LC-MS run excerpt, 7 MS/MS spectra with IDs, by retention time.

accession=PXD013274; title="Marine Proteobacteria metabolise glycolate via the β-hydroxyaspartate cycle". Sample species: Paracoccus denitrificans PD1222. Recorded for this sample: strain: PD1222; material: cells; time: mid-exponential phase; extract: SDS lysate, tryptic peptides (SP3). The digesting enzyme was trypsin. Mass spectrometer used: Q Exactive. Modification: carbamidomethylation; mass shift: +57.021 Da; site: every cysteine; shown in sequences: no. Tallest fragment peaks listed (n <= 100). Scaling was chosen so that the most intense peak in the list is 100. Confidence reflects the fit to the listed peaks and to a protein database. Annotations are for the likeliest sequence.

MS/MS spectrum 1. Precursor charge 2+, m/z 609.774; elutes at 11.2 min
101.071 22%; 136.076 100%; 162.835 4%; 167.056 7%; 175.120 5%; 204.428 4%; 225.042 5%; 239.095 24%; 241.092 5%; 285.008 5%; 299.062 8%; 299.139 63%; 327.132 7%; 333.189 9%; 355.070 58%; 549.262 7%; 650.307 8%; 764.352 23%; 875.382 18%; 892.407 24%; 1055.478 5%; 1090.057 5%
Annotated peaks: 175.120 (y1 +R), 333.189 (y3 +SA), 549.262 (y5 +TD), 650.307 (y6 +T), 764.352 (y7 +N), 892.407 (y8 +Q), 1055.478 (y9 +Y), 327.132 (b2 +YY), 875.382 (y8-NH3), 299.139 (a2), 101.071 (immonium Q), 136.076 (immonium Y)
Assignment: YYQNTTDSAR
Match confidence: 0.99
PTMs: none | Molecular formula: C51H75N15O20

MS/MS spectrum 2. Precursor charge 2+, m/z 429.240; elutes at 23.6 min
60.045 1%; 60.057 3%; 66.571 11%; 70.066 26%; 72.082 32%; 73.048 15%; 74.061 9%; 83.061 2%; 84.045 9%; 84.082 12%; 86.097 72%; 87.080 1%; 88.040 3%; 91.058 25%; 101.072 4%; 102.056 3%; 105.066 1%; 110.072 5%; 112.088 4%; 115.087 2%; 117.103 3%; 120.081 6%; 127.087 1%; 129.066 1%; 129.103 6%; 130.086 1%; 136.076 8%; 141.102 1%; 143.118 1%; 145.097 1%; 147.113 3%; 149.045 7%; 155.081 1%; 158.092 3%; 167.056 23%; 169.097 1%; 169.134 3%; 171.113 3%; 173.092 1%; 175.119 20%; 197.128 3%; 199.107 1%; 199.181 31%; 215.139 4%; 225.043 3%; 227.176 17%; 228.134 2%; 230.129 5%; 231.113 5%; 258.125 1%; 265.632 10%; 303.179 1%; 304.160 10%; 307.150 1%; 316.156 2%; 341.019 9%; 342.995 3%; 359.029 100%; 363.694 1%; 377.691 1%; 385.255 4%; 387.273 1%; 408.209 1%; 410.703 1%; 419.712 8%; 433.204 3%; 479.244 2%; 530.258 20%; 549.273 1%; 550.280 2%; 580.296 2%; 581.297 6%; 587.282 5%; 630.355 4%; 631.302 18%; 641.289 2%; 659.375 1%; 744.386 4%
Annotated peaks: 175.119 (y1 +R), 304.160 (y2 +E), 433.204 (y3 +E), 530.258 (y4 +P), 265.632 (y4++), 631.302 (y5 +T), 316.156 (y5++), 744.386 (y6 +L), 227.176 (b2 +LL), 158.092 (y1-NH3), 307.150 (y5-H2O++), 363.694 (y6-H2O++), 199.181 (a2), 70.066 (immonium P), 74.061 (immonium T), 84.045 (immonium E-H2O), 86.097 (immonium L/I), 102.056 (immonium E), 112.088 (immonium R-NH3)
Assignment: LLTPEER
Match confidence: 0.95
PTMs: none | Molecular formula: C37H64N10O13

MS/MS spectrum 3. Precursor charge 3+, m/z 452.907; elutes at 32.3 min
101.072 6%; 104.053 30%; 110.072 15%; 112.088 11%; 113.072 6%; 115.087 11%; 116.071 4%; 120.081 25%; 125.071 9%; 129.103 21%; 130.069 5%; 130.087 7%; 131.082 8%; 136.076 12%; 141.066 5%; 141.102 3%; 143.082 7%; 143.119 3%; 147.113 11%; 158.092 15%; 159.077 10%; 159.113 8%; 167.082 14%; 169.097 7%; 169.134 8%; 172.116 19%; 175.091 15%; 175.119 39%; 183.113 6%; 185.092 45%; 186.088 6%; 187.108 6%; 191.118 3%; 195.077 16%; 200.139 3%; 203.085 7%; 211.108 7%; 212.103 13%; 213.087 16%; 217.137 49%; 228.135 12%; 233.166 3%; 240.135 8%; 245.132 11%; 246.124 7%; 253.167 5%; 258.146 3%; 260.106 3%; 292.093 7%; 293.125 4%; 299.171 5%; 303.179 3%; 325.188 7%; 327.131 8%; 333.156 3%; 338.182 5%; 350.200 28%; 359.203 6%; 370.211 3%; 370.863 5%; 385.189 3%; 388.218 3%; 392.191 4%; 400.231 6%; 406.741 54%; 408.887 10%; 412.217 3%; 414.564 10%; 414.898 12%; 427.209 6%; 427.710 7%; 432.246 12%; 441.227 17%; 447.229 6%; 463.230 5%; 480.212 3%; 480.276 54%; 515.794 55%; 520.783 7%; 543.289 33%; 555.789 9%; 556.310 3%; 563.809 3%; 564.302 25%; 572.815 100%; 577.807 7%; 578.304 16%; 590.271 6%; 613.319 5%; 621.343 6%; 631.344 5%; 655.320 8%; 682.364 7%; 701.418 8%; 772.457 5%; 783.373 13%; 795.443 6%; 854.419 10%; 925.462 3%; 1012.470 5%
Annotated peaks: 175.119 (y1 +R), 359.203 (y3 +PS), 543.289 (y5 +PS), 350.200 (y6++ +R), 406.741 (y7++ +I), 480.276 (y8++ +F), 515.794 (y9++ +A), 572.815 (y10++ +N), 621.343 (y11++ +P), 414.564 (y11+++), 213.087 (b2 +DP), 327.131 (b3 +N), 158.092 (y1-NH3), 682.364 (y6-NH3), 795.443 (y7-NH3), 563.809 (y10-H2O++), 564.302 (y10-NH3++), 195.077 (b2-H2O), 185.092 (a2), 447.229 (p-NH3+++), 186.088 (internal NA), 212.103 (internal PN), 333.156 (internal NAF), 112.088 (immonium R-NH3), 120.081 (immonium F), 414.898 (y11+++ M+1)
Assignment: DPNAFIRPSPSR
Match confidence: 0.99
PTMs: none | Molecular formula: C59H93N19O18

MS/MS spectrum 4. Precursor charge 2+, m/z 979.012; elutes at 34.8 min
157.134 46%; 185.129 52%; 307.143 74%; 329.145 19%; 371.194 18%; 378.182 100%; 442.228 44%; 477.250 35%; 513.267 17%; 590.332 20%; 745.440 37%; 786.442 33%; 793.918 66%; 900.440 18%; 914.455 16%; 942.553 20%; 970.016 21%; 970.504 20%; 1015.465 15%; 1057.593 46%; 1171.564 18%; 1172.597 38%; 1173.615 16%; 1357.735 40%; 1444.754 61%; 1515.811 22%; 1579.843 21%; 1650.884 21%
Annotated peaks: 307.143 (y2 +CK), 378.182 (y3 +A), 477.250 (y4 +V), 590.332 (y5 +L), 786.442 (y7 +PV), 942.553 (y8 +R), 1057.593 (y9 +D), 1172.597 (y10 +D), 1357.735 (y12 +GK), 1444.754 (y13 +S), 1515.811 (y14 +A), 793.918 (y15++ +A), 185.129 (b2 +AL), 371.194 (b4 +AD), 442.228 (b5 +A), 513.267 (b6 +A), 900.440 (b10), 1015.465 (b11 +D), 1171.564 (b12 +R), 1579.843 (b16), 1650.884 (b17 +A), 157.134 (a2), 970.016 (p-H2O++), 970.504 (p-NH3++), 329.145 (internal ADAA)
Assignment: ALADAASGKDDRPVLVACK
Match confidence: 0.99
PTMs: only the fixed ones | Molecular formula: C82H141N25O28S

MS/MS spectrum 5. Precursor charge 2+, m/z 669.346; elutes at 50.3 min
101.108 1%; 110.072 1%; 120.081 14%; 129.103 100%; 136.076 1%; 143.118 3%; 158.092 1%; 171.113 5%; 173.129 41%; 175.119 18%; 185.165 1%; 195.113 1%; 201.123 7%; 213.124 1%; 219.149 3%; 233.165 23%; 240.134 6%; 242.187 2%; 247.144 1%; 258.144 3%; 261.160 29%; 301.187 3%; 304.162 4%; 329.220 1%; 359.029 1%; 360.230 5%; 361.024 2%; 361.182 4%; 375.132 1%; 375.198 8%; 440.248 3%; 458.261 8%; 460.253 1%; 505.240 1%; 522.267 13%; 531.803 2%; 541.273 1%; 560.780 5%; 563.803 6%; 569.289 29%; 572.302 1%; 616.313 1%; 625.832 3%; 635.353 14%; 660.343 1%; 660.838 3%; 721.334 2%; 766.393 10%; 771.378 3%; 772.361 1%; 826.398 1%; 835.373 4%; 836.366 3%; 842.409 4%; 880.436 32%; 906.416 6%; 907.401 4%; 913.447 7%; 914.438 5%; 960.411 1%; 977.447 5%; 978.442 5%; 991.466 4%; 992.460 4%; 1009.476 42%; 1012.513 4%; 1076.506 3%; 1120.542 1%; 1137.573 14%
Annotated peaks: 175.119 (y1 +R), 304.162 (y2 +E), 375.198 (y3 +A), 522.267 (y4 +F), 635.353 (y5 +L), 766.393 (y6 +M), 880.436 (y7 +N), 1009.476 (y8 +E), 505.240 (y8++), 1137.573 (y9 +K), 569.289 (y9++), 625.832 (y10++ +L), 201.123 (b2 +SL), 329.220 (b3 +K), 458.261 (b4 +E), 572.302 (b5 +N), 158.092 (y1-NH3), 991.466 (y8-H2O), 992.460 (y8-NH3), 1120.542 (y9-NH3), 560.780 (y9-NH3++), 440.248 (b4-H2O), 173.129 (a2), 660.343 (p-H2O++), 660.838 (p-NH3++), 240.134 (internal KE-H2O), 242.187 (internal LK), 258.144 (internal KE), 375.132 (internal ENM), 101.108 (immonium K), 120.081 (immonium F)
Assignment: SLKENMLFAER
Match confidence: 0.99
PTMs: none | Molecular formula: C58H96N16O18S
Apparently also in the isolation window: LFVAANNM[Oxidation]VGER, charge 2, m/z 668.84; its peaks: 261.160 (b2), 360.230 (b3), 361.182 (y3), 460.253 (y4), 721.334 (y6), 835.373 (y7), 906.416 (y8), 977.447 (y9)

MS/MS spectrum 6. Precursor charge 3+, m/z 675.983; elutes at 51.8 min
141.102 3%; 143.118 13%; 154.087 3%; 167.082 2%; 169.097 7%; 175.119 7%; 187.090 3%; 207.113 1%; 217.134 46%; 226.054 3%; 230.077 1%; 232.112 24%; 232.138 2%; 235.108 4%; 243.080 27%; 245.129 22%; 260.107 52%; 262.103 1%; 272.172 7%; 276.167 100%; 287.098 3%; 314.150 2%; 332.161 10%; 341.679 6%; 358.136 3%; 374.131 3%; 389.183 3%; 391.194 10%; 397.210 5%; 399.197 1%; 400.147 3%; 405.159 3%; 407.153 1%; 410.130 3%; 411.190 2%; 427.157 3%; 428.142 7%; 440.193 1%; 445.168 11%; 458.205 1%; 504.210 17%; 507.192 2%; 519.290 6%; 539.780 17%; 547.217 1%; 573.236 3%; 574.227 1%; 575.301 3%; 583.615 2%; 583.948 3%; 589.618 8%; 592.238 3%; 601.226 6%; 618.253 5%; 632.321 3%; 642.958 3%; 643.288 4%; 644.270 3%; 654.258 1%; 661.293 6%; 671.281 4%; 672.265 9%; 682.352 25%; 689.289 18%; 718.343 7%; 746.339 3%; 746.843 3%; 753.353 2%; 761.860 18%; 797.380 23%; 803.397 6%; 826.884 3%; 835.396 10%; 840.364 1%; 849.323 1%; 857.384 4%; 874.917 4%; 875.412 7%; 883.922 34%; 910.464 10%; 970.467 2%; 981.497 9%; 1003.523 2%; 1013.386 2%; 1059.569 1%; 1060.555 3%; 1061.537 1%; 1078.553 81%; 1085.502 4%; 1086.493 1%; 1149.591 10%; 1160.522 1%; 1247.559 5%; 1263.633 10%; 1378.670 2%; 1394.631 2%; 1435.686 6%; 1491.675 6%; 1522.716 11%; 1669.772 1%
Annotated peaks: 175.119 (y1 +R), 276.167 (y2 +T), 391.194 (y3 +D), 519.290 (y4 +K), 682.352 (y5 +Y), 341.679 (y5++), 797.380 (y6 +D), 399.197 (y6++), 910.464 (y7 +I), 981.497 (y8 +A), 1078.553 (y9 +P), 539.780 (y9++), 1149.591 (y10 +A), 575.301 (y10++), 1263.633 (y11 +N), 632.321 (y11++), 1378.670 (y12 +D), 1435.686 (y13 +G), 718.343 (y13++), 1522.716 (y14 +S), 761.860 (y14++), 1669.772 (y15 +F), 835.396 (y15++), 883.922 (y16++ +P), 589.618 (y16+++), 642.958 (y17+++ +C), 260.107 (b2 +VC), 753.353 (y14-NH3++), 826.884 (y15-NH3++), 874.917 (y16-H2O++), 875.412 (y16-NH3++), 232.112 (a2), 141.102 (internal AP-CO), 169.097 (internal AP), 207.113 (internal FS-CO), 217.134 (internal PF-CO), 230.077 (internal DN), 235.108 (internal FS), 245.129 (internal PF), 287.098 (internal GDN), 314.150 (internal PFS-H2O), 332.161 (internal PFS), 358.136 (internal GDNA), 374.131 (internal SGDN), 389.183 (internal PFSG), 397.210 (internal PAID), 405.159 (internal CPF), 504.210 (internal PFSGD), 618.253 (internal PFSGDN), 643.288 (y17+++ M+1)
Assignment: VCPFSGDNAPAIDYKDTR
Match confidence: 0.99
PTMs: only the fixed ones | Molecular formula: C87H132N24O30S

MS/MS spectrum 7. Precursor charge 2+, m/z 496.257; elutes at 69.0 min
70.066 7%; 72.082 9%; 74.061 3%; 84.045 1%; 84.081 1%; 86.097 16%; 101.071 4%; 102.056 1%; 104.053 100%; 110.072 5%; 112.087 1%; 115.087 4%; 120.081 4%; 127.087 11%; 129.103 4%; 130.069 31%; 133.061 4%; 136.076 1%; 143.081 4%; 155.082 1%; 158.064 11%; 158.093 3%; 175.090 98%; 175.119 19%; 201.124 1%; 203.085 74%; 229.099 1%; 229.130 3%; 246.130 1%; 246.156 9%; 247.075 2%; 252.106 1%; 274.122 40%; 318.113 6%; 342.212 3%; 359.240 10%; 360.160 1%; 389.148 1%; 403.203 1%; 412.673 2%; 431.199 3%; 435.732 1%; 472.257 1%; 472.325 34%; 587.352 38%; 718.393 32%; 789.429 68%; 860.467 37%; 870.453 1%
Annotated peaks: 175.119 (y1 +R), 246.156 (y2 +A), 359.240 (y3 +L), 472.325 (y4 +L), 587.352 (y5 +D), 718.393 (y6 +M), 789.429 (y7 +A), 860.467 (y8 +A), 203.085 (b2 +MA), 274.122 (b3 +A), 158.093 (y1-NH3), 229.130 (y2-NH3), 342.212 (y3-NH3), 175.090 (a2), 246.130 (a3), 115.087 (internal AA-CO), 143.081 (internal AA), 247.075 (internal MD), 318.113 (internal AMD), 360.160 (internal MDL), 389.148 (internal AAMD), 431.199 (internal AMDL), 86.097 (immonium L/I), 104.053 (immonium M), 112.087 (immonium R-NH3)
Assignment: MAAMDLLAR
Match confidence: 0.99
PTMs: none | Molecular formula: C41H74N12O12S2